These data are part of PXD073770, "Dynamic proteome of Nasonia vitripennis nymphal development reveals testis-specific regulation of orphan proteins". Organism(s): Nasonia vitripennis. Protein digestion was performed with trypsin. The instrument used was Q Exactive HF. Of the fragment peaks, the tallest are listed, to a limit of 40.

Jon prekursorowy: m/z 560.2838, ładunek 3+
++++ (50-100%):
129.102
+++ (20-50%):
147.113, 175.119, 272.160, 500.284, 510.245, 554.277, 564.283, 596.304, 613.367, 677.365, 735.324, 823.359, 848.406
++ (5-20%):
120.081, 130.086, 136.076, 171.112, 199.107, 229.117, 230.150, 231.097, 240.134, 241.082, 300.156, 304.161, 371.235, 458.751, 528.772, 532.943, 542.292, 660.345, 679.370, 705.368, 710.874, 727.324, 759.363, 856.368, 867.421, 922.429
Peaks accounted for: 677.365 -> y(5), 564.283 -> y(4), 554.277 -> precursor-H2O^3, 613.367 -> y(5)-CH4SO, 596.304 -> y(10)^2, 175.119 -> y(1), 500.284 -> y(4)-CH4SO, 231.097 -> a(2), 710.874 -> y(12)^2, 727.324 -> b(7)-H2O, 660.345 -> y(11)^2, 856.368 -> b(8)-H2O, 241.082 -> b(2)-H2O, 458.751 -> y(7)-H2O^2
Peptide matches: {"EETKGAEEKLEM[+15.9949]IR": "90%"}
Monoisotopic mass: 1677.8244 Da; Error: +3.1 ppm; Explained intensity: 34%; Bonds covered: 6 of 13; Protein match: 14-3-3 protein epsilon (100114066, A0A7M7H8P9); Location: 70-83; Stretches of unproven order: G5-K9, E11-I13